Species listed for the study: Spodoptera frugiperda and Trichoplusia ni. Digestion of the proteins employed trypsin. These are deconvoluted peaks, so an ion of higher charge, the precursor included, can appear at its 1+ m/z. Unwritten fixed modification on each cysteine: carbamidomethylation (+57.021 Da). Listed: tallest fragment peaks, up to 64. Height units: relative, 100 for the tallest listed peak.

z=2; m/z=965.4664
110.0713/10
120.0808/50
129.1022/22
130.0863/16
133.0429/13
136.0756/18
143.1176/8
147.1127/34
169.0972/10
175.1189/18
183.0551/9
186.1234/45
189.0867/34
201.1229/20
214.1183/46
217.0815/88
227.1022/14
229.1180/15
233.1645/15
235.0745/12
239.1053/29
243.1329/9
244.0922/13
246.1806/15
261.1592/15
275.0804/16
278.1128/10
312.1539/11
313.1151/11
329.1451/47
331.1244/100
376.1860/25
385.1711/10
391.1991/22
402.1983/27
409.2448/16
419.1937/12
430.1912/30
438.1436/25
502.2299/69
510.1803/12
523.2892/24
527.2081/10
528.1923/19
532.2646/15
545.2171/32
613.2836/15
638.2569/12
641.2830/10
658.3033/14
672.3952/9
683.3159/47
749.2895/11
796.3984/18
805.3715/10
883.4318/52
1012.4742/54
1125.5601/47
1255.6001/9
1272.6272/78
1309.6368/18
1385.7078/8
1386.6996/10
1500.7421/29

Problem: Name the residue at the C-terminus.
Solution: Lysine (K)

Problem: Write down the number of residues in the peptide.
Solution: Residue count: 16.

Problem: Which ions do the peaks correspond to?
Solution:
| m/z | ion |
|---|---|
| 147.1127 | y1+ +K |
| 246.1806 | y2+ +V |
| 409.2448 | y3+ +Y |
| 523.2892 | y4+ +N |
| 683.3159 | y5+ +C |
| 796.3984 | y6+ +L |
| 883.4318 | y7+ +S |
| 1012.4742 | y8+ +E |
| 1125.5601 | y9+ +I |
| 1272.6272 | y10+ +F |
| 1385.7078 | y11+ +I |
| 1500.7421 | y12+ +D |
| 217.0815 | b2+ +SE |
| 331.1244 | b3+ +N |
| 430.1912 | b4+ +V |
| 545.2171 | b5+ +D |
| 658.3033 | b6+ +I |
| 805.3715 | b7+ +F |
| 129.1022 | y1-H2O+ |
| 130.0863 | y1-NH3+ |
| 1255.6001 | y10-NH3+ |
| 313.1151 | b3-H2O+ |
| 527.2081 | b5-H2O+ |
| 528.1923 | b5-NH3+ |
| 641.2830 | b6-NH3+ |
| 189.0867 | a2+ |
| 402.1983 | a4+ |
| 186.1234 | int(NV-CO) |
| 201.1229 | int(SL) |
| 214.1183 | int(NV) |
| 229.1180 | int(DI) |
| 233.1645 | int(IF-CO) |
| 243.1329 | int(IE) |
| 244.0922 | int(EN) |
| 261.1592 | int(IF) |
| 275.0804 | int(CN) |
| 278.1128 | int(NY) |
| 329.1451 | int(NVD) |
| 376.1860 | int(DIF) |
| 438.1436 | int(CNY) |
| 120.0808 | imm(F) |
| 133.0429 | imm(C(cam)) |
| 136.0756 | imm(Y) |
| 1386.6996 | y11+ 13C |

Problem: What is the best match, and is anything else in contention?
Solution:
#1 SENVDIFIESLCNYVK (confident, 99%)

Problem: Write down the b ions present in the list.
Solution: b2, b3, b4, b5, b6 and b7.